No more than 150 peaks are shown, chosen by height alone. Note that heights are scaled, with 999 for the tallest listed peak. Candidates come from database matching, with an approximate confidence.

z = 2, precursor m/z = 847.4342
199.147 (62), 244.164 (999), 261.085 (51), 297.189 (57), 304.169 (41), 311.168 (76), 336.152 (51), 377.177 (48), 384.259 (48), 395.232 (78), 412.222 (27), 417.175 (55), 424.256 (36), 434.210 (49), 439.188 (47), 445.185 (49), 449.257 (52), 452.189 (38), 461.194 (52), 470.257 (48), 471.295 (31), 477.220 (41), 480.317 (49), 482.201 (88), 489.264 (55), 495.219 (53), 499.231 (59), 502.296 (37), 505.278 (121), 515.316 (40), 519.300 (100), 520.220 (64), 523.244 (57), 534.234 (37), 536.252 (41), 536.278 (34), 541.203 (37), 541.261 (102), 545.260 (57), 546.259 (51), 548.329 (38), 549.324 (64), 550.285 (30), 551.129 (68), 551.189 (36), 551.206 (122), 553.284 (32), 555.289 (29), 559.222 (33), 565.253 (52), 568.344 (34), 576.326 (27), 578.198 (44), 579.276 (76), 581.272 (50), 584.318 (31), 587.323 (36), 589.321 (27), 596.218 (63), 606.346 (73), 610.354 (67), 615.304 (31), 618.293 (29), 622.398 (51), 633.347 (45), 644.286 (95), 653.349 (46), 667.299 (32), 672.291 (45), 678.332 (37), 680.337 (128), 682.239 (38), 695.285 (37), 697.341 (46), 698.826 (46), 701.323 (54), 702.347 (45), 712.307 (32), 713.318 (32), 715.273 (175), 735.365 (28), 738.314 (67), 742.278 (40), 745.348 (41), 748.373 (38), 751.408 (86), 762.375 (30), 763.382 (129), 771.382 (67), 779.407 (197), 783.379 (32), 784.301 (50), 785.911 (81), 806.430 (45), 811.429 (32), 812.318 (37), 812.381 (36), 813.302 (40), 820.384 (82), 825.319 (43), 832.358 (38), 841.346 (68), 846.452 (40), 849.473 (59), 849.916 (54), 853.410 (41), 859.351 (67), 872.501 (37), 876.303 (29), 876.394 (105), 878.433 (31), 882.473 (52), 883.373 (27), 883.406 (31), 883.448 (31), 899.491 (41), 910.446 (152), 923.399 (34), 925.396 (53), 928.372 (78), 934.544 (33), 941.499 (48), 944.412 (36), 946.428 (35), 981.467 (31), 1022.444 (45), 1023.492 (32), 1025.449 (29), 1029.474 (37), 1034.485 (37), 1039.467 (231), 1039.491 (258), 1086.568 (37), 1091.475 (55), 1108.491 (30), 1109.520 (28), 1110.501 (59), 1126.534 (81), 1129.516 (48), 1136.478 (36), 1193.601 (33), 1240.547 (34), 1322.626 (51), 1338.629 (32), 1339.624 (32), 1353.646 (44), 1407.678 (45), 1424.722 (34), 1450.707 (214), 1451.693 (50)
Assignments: 244.164 is y2 +PK | 471.295 is y4 +NI | 568.344 is y5 +P | 698.826 is y12²⁺ | 748.373 is y13²⁺ +V | 199.147 is b2 +VV | 779.407 is b7 | 910.446 is b8 +M | 1039.491 is b9 +E | 1126.534 is b10 +S | 1450.707 is b13 +PNI | 523.244 is y9-NH3²⁺ | 395.232 is b4-NH3 | 615.304 is b6-NH3 | 762.375 is b7-NH3 | 1108.491 is b10-H2O | 412.222 is internal SPNI | 482.201 is internal NYGF
Sequences that fit: {"VVVNYGFMESPNIPK": "98%"}
Modified residues: none
Chemical formula: C78H120N18O22S
Theoretical neutral mass: 1692.8545 Da
Precursor error: -0.4 ppm
Matched intensity: 26%
Backbone bonds with an ion: 8 of 14
Measured neutral mass: 1692.854 Da
Stretches of unproven order: N4-F7, N12-I13, P14-K15

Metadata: The sample was sourced from Caulobacter vibrioides NA1000. Sample conditions: strain: NA1000; material: whole cells. Digestion: trypsin. The instrument was timsTOF Pro.